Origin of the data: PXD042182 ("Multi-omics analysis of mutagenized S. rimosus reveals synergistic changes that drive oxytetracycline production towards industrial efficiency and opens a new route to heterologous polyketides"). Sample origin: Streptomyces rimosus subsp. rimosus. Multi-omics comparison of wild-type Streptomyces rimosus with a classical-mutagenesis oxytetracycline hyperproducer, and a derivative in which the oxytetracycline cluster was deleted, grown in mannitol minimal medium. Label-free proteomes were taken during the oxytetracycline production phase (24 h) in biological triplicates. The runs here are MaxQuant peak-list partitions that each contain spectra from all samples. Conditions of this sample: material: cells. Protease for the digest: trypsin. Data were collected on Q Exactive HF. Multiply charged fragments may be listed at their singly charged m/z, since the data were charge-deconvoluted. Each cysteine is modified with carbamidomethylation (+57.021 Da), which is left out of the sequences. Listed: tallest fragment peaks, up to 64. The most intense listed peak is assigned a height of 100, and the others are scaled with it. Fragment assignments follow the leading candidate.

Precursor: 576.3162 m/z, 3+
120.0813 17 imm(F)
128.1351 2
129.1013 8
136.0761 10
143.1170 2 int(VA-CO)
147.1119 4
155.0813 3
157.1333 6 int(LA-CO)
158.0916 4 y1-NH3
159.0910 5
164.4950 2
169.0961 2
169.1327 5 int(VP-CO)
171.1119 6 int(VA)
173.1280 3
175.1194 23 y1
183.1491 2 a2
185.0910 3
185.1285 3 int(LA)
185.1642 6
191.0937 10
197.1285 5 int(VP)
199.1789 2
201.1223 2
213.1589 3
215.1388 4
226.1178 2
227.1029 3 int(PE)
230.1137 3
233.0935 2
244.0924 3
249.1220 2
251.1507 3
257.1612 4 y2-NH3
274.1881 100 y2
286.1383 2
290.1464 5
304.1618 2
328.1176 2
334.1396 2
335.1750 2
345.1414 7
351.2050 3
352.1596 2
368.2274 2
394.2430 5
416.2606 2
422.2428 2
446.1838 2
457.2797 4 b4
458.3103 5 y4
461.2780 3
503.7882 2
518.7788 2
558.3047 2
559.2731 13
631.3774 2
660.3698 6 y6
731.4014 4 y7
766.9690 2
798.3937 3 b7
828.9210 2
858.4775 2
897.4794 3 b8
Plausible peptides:
1. LPFVPEDVVASDLAVR (very strong)
Modified residues: none
Calculated monoisotopic mass: 1725.9301 Da
Error: -1.9 ppm
Explained intensity: 58%
Bonds covered: 8 of 15
Order not shown by the fragments: L1-V4, P5-D7, S11-D12, L13-A14